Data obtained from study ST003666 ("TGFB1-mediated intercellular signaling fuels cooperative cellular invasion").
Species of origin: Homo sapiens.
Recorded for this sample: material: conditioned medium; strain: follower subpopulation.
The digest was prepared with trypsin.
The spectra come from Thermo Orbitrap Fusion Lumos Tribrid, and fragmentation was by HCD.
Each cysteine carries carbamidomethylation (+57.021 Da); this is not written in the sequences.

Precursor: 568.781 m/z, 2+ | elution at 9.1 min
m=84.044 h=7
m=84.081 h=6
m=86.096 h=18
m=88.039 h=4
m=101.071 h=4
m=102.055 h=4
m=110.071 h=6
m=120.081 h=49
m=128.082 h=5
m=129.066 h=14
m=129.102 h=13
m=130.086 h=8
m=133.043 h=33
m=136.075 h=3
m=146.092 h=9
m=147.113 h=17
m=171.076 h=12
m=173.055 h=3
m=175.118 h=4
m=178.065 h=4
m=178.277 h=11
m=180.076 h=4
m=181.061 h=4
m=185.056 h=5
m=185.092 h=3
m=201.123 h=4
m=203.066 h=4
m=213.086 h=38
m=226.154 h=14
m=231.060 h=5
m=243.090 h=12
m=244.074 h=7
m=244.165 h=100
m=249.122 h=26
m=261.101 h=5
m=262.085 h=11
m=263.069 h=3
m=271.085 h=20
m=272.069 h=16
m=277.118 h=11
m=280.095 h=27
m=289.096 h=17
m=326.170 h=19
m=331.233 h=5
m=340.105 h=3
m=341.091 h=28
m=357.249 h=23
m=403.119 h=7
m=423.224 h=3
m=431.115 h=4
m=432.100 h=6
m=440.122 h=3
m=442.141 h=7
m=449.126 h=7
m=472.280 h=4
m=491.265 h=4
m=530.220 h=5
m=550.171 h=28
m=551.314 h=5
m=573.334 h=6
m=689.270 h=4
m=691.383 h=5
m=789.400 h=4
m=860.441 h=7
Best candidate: FEATDNQAIK, probability 75% / none of these, probability 25%
Annotation: 84.04 Imm-E-H2O, 84.08 Imm-K-NH3, 86.10 Imm-L/I, 88.04 Imm-D, 101.07 Imm-Q, 102.06 Imm-E, 120.08 Imm-F, 129.10 y1-H2O+, 130.09 y1-NH3+, 147.11 y1+, 249.12 a2+, 277.12 b2+, 331.23 y3+, 573.33 y5+, 789.40 y7+, 860.44 y8+